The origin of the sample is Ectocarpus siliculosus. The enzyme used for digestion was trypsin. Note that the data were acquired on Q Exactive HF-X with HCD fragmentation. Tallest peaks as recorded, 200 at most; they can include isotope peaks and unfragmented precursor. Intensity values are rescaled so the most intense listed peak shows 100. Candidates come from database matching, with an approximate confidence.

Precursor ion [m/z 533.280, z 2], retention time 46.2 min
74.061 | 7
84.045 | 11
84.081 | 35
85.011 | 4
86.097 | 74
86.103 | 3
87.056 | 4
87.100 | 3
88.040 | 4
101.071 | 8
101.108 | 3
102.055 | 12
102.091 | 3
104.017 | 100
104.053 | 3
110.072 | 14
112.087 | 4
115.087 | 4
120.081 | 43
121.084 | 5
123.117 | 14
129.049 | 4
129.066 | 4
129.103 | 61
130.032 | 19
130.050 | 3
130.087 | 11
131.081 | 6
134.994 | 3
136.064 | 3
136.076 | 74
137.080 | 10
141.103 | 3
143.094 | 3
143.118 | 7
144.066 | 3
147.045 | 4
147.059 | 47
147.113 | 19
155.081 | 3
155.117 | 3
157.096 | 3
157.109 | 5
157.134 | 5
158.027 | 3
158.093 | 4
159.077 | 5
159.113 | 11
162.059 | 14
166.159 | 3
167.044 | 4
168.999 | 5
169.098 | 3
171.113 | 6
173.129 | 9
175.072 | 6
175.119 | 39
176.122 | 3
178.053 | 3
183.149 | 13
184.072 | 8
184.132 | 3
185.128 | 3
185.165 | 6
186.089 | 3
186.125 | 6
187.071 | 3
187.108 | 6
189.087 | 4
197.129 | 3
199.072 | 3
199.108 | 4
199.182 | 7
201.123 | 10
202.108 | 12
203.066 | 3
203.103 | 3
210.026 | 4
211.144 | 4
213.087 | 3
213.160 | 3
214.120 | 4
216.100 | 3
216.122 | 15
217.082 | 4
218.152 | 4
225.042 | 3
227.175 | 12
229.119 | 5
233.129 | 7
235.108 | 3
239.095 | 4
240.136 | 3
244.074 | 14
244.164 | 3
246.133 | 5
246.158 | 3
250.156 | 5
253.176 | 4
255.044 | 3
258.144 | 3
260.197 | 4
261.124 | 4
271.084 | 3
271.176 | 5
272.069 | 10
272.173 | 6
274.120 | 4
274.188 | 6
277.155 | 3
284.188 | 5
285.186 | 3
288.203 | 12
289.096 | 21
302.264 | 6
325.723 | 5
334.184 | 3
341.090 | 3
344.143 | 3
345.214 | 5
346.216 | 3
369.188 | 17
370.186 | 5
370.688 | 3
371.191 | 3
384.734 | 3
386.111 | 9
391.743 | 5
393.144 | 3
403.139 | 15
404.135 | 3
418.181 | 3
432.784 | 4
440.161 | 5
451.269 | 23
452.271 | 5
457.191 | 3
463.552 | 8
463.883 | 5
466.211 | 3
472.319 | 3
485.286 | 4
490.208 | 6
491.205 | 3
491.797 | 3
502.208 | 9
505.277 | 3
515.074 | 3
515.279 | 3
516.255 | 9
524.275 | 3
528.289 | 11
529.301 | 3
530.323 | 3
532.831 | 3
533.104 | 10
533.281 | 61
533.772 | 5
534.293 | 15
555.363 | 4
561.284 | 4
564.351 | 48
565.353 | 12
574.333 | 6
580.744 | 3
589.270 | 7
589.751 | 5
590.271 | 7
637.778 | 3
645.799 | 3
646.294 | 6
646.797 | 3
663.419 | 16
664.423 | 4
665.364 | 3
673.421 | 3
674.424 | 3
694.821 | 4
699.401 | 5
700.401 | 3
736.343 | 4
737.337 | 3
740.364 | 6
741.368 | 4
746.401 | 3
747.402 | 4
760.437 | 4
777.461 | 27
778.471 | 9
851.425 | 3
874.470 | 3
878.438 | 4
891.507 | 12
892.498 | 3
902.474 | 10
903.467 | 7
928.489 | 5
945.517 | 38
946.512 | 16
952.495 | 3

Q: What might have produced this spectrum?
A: C(pam)NNVLYLR
Reliability: strong, 90%

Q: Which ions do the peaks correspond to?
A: 175.12 = y_1 | 288.20 = y_2 | 451.27 = y_3 | 564.35 = y_4 | 663.42 = y_5 | 777.46 = y_6 | 891.51 = y_7 | 289.10 = b_2 | 403.14 = b_3 | 502.21 = b_4 | 157.11 = y_1-H2O | 158.09 = y_1-NH3 | 271.18 = y_2-NH3 | 760.44 = y_6-NH3 | 271.08 = b_2-H2O | 272.07 = b_2-NH3 | 386.11 = b_3-NH3 | 147.06 = a_1 | 524.28 = p-H2O++ | 533.28 = p++ | 86.10 = imm L/I | 87.06 = imm N | 112.09 = imm R-NH3 | 136.08 = imm Y | 87.10 = imm L/I M+1 | 137.08 = imm Y M+1 | 176.12 = y_1 M+1 | 452.27 = y_3 M+1 | 565.35 = y_4 M+1 | 664.42 = y_5 M+1 | 778.47 = y_6 M+1